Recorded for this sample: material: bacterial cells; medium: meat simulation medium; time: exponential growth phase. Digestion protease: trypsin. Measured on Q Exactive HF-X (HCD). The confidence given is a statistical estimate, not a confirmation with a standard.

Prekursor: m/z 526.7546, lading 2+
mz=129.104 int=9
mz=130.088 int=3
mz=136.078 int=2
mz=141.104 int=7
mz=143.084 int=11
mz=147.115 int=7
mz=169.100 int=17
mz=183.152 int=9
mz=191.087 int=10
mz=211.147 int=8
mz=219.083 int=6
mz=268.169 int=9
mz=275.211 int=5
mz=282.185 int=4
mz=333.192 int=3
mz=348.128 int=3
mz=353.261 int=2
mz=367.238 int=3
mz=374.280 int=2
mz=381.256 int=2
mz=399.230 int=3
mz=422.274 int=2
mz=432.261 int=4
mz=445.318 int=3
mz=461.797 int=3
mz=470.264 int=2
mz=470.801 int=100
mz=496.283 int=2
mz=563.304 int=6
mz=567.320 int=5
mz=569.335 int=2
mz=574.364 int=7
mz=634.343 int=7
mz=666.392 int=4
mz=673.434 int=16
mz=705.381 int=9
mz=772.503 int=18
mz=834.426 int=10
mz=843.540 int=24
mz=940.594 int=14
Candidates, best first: {"SMEAAMVTGR": 0.99}
Formula: C41H73N13O15S2
Monoisotopic mass: 1051.4791 Da
Share of listed intensity explained: 16%
Bond coverage: 6 of 9
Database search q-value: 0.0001
Order taken from the database: S1-M2, T8-R10
Ions assigned: {"a2": 191.087, "b2": 219.083, "y3": 333.192, "b3": 348.128, "y4": 432.261, "y5": 563.304, "y6": 634.343, "y7": 705.381, "y8": 834.426}
Probable co-eluting peptide: IPAVVEAVKK [z=2] - y1 147.115, b2 211.147, y2 275.211, b3 282.185, y3 374.280, b4 381.256, y4 445.318, y5 574.364, y6 673.434, y7 772.503, y8 843.540, y9 940.594